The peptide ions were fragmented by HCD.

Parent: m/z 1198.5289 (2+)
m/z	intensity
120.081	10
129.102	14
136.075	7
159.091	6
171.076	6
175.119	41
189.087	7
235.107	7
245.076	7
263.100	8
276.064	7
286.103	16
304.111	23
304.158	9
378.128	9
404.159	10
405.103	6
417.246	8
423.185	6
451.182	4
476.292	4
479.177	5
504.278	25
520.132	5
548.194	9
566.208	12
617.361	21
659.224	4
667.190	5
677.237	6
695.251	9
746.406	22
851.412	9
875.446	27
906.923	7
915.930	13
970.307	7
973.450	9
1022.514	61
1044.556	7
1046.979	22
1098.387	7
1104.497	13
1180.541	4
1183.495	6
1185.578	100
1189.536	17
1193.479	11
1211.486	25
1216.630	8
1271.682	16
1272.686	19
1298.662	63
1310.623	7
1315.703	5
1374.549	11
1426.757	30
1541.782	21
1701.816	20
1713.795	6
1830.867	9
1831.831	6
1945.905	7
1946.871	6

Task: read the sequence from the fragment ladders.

With a charge of 2+, the precursor at m/z 1198.5289 amounts to 2395.043 Da as a neutral molecule.

y ladder as read from the C-terminus, with water plus a proton (19.018) as the base:
y1 175.119: +156.101 = R
y2 304.158: +129.039 = E
y3 417.246: +113.088 = L/I
y4 504.278: +87.032 = S
y5 617.361: +113.083 = L/I
y6 746.406: +129.045 = E
y7 875.446: +129.040 = E
y8 1022.514: +147.068 = F
y9 1185.578: +163.064 = Y
y10 1298.662: +113.084 = L/I
y11 1426.757: +128.095 = K
y12 1541.782: +115.025 = D
y13 1701.816: +160.034 = C(+57.02)
y14 1830.867: +129.051 = E
Taking the last y ion from MH+ leaves 565.18 = unidentified residues

For the b series, read from the N-terminus and start from a proton (1.007):
b2 189.087: +188.080 = possibly G + M, or S + T
b3 304.111: +115.024 = D
b4 451.182: +147.071 = F
b5 566.208: +115.026 = D
b6 695.251: +129.043 = E
b8 970.307: +275.056 = possibly C(+57.02) + D
b10 1211.486: +241.179 = possibly K + L/I
b11 1374.549: +163.063 = Y

Putting the steps together: (188.080 Da)DFDEC(cam)DKLYFEELSLER. This is not a full sequence. I and L are not distinguished.

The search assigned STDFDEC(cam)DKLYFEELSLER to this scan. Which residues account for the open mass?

ST accounts for the 188.080 gap (calc. 188.080).
The peptide's calculated mass is 2395.053 Da.

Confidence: 99%
Annotation: 120.081 (imm F), 136.075 (imm Y), 171.076 (b2-H2O), 175.119 (y1), 189.087 (b2), 235.107 (internal DF-CO), 245.076 (internal DE), 263.100 (internal DF), 276.064 (internal C(cam)D), 286.103 (b3-H2O), 304.111 (b3), 304.158 (y2), 378.128 (internal DFD), 404.159 (internal C(cam)DK), 417.246 (y3), 423.185 (a4), 451.182 (b4), 479.177 (internal TDFD), 504.278 (y4), 520.132 (internal DEC(cam)D), 548.194 (b5-H2O), 566.208 (b5), 617.361 (y5), 677.237 (b6-H2O), 695.251 (b6), 746.406 (y6), 851.412 (y13++), 875.446 (y7), 906.923 (y14-H2O++), 915.930 (y14++), 970.307 (b8), 973.450 (y15++), 1022.514 (y8), 1046.979 (y16++), 1104.497 (y17++), 1183.495 (a10), 1185.578 (y9), 1189.536 (precursor-H2O++), 1193.479 (b10-H2O), 1211.486 (b10), 1298.662 (y10), 1374.549 (b11), 1426.757 (y11), 1541.782 (y12), 1701.816 (y13), 1830.867 (y14)